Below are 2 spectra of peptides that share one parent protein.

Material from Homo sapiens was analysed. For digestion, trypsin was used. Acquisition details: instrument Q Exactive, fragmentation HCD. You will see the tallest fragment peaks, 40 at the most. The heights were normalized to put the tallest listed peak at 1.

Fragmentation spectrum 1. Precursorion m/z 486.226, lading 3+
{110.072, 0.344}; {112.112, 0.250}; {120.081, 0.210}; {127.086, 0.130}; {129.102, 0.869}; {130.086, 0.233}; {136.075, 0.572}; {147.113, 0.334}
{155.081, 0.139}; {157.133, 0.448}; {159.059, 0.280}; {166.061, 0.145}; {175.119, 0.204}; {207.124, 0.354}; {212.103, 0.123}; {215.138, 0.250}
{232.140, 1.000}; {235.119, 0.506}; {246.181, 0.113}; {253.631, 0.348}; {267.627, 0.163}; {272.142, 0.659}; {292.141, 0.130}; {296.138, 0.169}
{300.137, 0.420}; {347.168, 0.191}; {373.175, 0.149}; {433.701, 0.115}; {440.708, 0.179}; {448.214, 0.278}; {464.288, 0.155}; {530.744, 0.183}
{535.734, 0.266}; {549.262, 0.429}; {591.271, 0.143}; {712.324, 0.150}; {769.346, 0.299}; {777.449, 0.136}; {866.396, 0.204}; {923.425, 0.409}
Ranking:
1) [Delta:H(2)C(2)]-IC[Carbamidomethyl]PHGPGYTTDGR, probability 85%
Interpreted peaks: 110.072: H immonium; 112.112: a1; 127.086: internal GP-CO; 136.075: Y immonium; 155.081: internal GP; 175.119: y1; 207.124: internal PH-CO; 212.103: internal GPG; 232.140: y2; 235.119: internal PH; 267.627: b4 2+; 272.142: a2; 292.141: internal PHG; 296.138: b5 2+; 300.137: b2; 347.168: y3; 373.175: b7 2+; 433.701: y8 2+; 448.214: y4; 530.744: y10 2+; 549.262: y5; 591.271: b5; 712.324: y6; 769.346: y7; 866.396: y8; 923.425: y9

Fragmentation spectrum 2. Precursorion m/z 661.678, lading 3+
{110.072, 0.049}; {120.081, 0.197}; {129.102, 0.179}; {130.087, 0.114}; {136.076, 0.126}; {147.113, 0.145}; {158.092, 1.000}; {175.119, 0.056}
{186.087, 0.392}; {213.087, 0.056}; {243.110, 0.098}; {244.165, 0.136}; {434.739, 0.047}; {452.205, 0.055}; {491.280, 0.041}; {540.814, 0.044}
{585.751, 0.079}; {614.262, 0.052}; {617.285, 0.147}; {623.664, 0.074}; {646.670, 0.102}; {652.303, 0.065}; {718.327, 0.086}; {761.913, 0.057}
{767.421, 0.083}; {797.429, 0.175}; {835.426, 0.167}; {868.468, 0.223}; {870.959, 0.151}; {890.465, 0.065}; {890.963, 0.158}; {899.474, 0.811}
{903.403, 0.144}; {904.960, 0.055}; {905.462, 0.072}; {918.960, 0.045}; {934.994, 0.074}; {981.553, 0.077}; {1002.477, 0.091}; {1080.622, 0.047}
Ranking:
1) [Carbamidomethyl]-GAGFANRGDVLTGRPFYK, probability 85%
Interpreted peaks: 120.081: F immonium; 129.102: y1-H2O; 130.087: y1-NH3; 136.076: Y immonium; 147.113: y1; 158.092: a2; 186.087: b2; 243.110: b3; 434.739: y7 2+; 452.205: b9 2+; 491.280: y8 2+; 540.814: y9 2+; 623.664: y17 3+; 761.913: y13 2+; 767.421: y6; 797.429: y14 2+; 868.468: y7; 870.959: y15 2+; 890.465: y16-H2O 2+; 890.963: y16-NH3 2+; 899.474: y16 2+; 903.403: b9; 918.960: b17 2+; 934.994: y17 2+; 981.553: y8; 1002.477: b10; 1080.622: y9

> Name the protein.
Fibrillin-2 (FBN2, P35556).